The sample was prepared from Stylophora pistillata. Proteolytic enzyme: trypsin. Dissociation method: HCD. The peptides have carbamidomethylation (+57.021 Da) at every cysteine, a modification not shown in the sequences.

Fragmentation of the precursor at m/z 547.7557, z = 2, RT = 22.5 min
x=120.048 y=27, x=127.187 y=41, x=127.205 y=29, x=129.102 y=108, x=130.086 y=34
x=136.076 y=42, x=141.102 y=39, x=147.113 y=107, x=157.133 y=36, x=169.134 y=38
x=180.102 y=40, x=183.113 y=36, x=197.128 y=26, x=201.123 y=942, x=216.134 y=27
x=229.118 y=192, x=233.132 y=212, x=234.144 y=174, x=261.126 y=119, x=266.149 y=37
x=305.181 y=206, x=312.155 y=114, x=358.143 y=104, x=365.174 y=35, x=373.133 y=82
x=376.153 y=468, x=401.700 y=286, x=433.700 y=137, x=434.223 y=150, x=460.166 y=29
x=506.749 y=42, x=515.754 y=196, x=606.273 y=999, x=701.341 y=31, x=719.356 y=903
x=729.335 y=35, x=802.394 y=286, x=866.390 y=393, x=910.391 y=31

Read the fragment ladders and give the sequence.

Precursor m/z 547.7557 at 2+ works out to 1093.497 Da neutral mass.

y series from the C-terminal end, starting value H2O + H+ (19.018):
y1 147.113: +128.095 = K
y2 234.144: +87.031 = S
y3 305.181: +71.037 = A
y4 434.223: +129.042 = E
y6 606.273: +172.050 = a mass that would fit D + G
y7 719.356: +113.083 = L/I
y8 866.390: +147.034 = M(+15.99)
Subtracting the last y ion from MH+: 228.11 = a mass that would fit D + L/I, or E + V

Start at 1.007 (a proton) and follow the b series from the N-terminus:
b2 229.118: +228.111 = a mass that would fit D + L/I, or E + V, or M + P
b3 376.153: +147.035 = M(+15.99)

Sequence with mass gaps: [gap 228.111]M[+15.9949]L[gap 172.050]EASK. Leu and Ile weigh the same, so both are written L.

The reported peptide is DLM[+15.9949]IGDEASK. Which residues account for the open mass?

The gap of 228.111 is DL, calculated 228.111.
The gap of 172.050 is GD, calculated 172.048.
Total: 1093.496 Da calculated, 1093.497 Da from the precursor.

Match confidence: almost certain
Marked peaks: 147.113 y1; 234.144 y2; 305.181 y3; 434.223 y4; 606.273 y6; 719.356 y7; 866.390 y8; 433.700 y8^2+; 229.118 b2; 376.153 b3; 129.102 y1-H2O; 130.086 y1-NH3; 216.134 y2-H2O; 701.341 y7-H2O; 802.394 y8-CH4SO; 401.700 y8-CH4SO^2+; 312.155 b3-CH4SO; 358.143 b3-H2O; 201.123 a2; 515.754 precursor-CH4SO^2+; 233.132 LM[+15.9949]-CO internal; 261.126 LM[+15.9949] internal; 373.133 GDEA internal